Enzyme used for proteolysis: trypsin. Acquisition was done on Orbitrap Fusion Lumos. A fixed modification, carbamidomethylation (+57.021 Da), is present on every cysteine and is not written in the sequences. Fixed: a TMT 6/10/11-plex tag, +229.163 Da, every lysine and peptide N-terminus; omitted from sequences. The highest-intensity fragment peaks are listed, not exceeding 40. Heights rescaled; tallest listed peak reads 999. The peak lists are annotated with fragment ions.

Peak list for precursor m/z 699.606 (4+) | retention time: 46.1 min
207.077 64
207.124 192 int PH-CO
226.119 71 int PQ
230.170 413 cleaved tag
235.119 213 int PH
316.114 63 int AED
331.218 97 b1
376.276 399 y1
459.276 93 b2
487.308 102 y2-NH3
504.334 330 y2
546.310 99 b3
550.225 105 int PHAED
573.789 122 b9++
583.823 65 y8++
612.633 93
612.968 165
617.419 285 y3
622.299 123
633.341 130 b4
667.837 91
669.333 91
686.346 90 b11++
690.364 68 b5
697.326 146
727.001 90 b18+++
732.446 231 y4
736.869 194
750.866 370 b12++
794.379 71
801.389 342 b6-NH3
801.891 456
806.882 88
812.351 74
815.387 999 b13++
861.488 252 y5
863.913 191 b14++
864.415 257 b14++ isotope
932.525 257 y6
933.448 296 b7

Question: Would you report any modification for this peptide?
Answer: No, none.

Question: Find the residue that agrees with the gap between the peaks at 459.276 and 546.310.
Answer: Peak-to-peak difference 87.034; matches serine (S), residue mass 87.032.

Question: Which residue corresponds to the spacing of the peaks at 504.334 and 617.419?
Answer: The residue mass of leucine or isoleucine (L/I) is 113.084, which matches the gap of 113.085.

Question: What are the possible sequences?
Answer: TQSSGQDGRPQEEPHAEDLQK (prob. 0.99)

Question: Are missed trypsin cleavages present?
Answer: No missed cleavages.

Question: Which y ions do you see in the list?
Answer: y1, y2, y3, y4, y5, y6 and y8.